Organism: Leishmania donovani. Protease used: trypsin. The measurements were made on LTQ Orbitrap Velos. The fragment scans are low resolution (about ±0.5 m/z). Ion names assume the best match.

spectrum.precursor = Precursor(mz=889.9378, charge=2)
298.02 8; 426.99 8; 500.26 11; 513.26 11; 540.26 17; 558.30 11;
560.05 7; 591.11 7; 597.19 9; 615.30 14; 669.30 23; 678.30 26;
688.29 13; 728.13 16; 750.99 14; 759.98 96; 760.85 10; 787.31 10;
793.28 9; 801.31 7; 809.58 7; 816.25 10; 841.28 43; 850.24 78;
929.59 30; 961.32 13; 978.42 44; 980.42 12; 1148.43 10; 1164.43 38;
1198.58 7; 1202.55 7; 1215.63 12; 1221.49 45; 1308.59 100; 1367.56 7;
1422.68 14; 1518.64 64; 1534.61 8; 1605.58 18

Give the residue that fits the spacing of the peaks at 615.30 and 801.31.
The difference is 186.01, which corresponds to tryptophan (W), residue mass 186.08.

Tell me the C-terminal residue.
Arginine [R].

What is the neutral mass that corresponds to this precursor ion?
M = (m/z − 1.00728) × 2 = 1777.861 Da.

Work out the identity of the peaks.
678.30  y5
793.28  y6
850.24  y7
978.42  y8
1164.43  y9
1221.49  y10
1308.59  y11
1518.64  y13
759.98  y13^2
816.25  y14^2
558.30  b5
615.30  b6
801.31  b7
929.59  b8
1215.63  b11
961.32  y8-NH3
750.99  y13-H2O^2
540.26  b5-H2O
597.19  b6-H2O
1198.58  b11-NH3

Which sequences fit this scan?
FIPISGWQGDNM[Oxidation]IER
Est. probability: 99%

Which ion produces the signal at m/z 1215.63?
The peak at m/z 1215.63 is assigned to b11, which represents the first 11 residues (FIPISGWQGDN), charge 1+.

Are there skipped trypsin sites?
None present.